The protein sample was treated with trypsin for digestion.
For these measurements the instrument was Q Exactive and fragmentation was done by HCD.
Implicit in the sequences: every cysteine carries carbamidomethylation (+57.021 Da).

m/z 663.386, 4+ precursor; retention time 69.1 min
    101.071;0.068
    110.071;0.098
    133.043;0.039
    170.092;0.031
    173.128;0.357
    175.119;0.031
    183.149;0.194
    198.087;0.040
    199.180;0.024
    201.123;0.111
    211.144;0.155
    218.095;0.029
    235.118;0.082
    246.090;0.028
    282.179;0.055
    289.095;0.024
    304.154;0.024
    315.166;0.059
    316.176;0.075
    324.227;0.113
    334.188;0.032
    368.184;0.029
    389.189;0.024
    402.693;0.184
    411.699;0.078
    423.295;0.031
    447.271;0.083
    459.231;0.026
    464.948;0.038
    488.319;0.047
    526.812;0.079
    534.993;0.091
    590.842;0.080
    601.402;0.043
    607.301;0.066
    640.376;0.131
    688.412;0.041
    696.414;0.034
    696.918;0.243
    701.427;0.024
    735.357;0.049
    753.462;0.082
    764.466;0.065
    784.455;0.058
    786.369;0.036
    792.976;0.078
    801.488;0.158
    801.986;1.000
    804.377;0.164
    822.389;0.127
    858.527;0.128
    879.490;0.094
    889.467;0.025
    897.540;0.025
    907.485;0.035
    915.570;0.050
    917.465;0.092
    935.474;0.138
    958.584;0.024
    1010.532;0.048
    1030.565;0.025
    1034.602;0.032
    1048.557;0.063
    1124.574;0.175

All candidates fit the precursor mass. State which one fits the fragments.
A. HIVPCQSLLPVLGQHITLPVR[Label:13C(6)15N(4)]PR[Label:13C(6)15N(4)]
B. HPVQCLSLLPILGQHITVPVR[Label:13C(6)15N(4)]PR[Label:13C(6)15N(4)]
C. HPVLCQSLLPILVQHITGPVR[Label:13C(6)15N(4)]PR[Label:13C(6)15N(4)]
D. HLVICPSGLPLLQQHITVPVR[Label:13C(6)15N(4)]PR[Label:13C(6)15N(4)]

Pick C, HPVLCQSLLPILVQHITGPVR[Label:13C(6)15N(4)]PR[Label:13C(6)15N(4)]. Match counts for b and y ions: 15 for A, 17 for B, 23 for C and 1 for D.

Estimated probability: 99%
Peaks accounted for:
mz,ion
101.071,Imm-Q
110.071,Imm-H
133.043,Imm-C(cam)
173.128,int. SL-CO
183.149,int. LP-CO
201.123,int. SL
211.144,int. LP
235.118,b2
282.179,y2
289.095,int. CQ
304.154,b5²⁺
316.176,b3-H2O
324.227,int. LLP
334.188,b3
368.184,b6²⁺
402.693,b7-H2O²⁺
411.699,b7²⁺
423.295,int. PILV
447.271,b4
459.231,b8-H2O²⁺
464.948,y12³⁺
526.812,y9²⁺
534.993,y14³⁺
590.842,y10²⁺
607.301,b5
640.376,y11²⁺
688.412,int. PILVQH
696.918,y12²⁺
701.427,y6
735.357,b6
753.462,y13²⁺
792.976,y14-H2O²⁺
801.986,y14²⁺
804.377,b7-H2O
822.389,b7
858.527,y15²⁺
907.485,a8
917.465,b8-H2O
935.474,b8
958.584,y17²⁺
1034.602,y9-H2O
1048.557,b9